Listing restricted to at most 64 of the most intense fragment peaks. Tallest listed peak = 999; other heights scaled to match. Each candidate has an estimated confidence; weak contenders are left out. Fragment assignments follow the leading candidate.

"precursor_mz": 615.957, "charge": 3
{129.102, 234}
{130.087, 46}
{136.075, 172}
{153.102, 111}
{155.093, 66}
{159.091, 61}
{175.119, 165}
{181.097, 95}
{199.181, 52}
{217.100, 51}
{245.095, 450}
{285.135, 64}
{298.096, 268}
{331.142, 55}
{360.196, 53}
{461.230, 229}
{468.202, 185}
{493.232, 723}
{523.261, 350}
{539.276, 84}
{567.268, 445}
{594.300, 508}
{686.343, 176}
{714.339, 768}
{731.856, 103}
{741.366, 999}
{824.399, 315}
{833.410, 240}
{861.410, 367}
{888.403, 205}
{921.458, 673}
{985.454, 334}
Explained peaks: 136.075 = imm. Y | 175.119 = y1 | 217.100 = PM(ox)-CO internal | 245.095 = PM(ox) internal | 298.096 = b2 | 331.142 = C(cam)LG internal | 360.196 = y3 | 461.230 = y8-CH4SO++ | 468.202 = b4 | 493.232 = y8++ | 523.261 = y4 | 539.276 = a5 | 567.268 = b5 | 594.300 = y5 | 686.343 = a6 | 714.339 = b6 | 741.366 = y6 | 824.399 = y7-CH4SO | 833.410 = a7 | 861.410 = b7 | 888.403 = y7 | 921.458 = y8-CH4SO | 985.454 = y8
Candidates:
1) HC(cam)LGVFFPM(ox)FAYANR - very strong, 99%
PTMs: carbamidomethylation on C2 and oxidation on M9
Molecular formula: C86H120N22O20S2
Theoretical neutral mass: 1844.8491 Da
Explained intensity: 90%
Protein's organism: Mus musculus
Measured neutral mass: 1844.849 Da
Order not shown by the fragments: H1-C2, L3-G4, A13-N14

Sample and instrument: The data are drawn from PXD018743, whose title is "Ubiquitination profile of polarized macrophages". The origin of the sample is Mus musculus. Peptides were produced with trypsin as the protease. Recorded with HCD fragmentation (instrument: Q Exactive).